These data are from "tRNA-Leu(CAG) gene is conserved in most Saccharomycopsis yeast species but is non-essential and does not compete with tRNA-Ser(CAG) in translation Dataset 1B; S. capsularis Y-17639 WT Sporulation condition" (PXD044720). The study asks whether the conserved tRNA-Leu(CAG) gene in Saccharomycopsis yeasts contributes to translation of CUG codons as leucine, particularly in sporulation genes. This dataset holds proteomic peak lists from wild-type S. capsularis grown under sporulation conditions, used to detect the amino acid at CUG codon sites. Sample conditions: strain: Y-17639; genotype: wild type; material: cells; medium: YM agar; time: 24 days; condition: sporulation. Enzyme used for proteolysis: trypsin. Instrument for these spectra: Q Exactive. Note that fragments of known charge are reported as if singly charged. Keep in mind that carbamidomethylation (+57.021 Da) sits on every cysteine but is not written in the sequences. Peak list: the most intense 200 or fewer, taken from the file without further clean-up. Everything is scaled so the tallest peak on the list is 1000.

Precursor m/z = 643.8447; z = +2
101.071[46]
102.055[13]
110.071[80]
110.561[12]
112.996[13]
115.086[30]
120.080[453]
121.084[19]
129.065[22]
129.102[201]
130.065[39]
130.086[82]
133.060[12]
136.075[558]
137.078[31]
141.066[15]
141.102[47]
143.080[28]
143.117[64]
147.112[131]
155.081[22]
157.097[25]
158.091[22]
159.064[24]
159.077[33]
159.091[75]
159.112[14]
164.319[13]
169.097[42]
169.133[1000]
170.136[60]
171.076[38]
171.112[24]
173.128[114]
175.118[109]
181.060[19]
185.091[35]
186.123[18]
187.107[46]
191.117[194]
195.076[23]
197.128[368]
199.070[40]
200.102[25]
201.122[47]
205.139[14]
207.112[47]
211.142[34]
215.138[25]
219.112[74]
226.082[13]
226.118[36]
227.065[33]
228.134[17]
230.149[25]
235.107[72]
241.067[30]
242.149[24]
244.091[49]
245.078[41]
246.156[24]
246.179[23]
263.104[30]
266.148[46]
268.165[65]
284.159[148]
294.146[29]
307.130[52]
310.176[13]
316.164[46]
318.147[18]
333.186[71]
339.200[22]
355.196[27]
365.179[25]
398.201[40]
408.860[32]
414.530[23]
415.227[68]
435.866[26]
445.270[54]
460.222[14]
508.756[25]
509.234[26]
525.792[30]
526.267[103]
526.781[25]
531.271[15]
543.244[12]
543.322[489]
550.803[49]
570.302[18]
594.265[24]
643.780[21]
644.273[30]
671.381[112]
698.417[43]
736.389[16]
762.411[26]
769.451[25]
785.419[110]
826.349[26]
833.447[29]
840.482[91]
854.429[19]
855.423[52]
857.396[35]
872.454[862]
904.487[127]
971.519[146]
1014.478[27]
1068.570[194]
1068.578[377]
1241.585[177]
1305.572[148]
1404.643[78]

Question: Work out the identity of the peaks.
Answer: Q immonium 101.071, F immonium 120.080, F immonium isotope 121.084, y1-NH3 158.091, y1 175.118, a2 191.117, b2 219.112, y2 246.156, PVS-H2O internal 266.148, APV internal 268.165, PVS internal 284.159, b3 316.164, y3 333.186, QPI internal 339.200, APVS internal 355.196, PVSN internal 398.201, b4 415.227, y10-H2O++ 525.792, y5 543.322, y11++ 570.302, y6 671.381, y7 785.419, y8-NH3 855.423, y8 872.454, y9 971.519, y10 1068.578

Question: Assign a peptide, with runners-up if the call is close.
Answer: FAPVSNQPISAR (0.99)

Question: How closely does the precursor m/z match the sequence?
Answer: That is an error of -2.4 ppm, since the calculated m/z is 643.8462.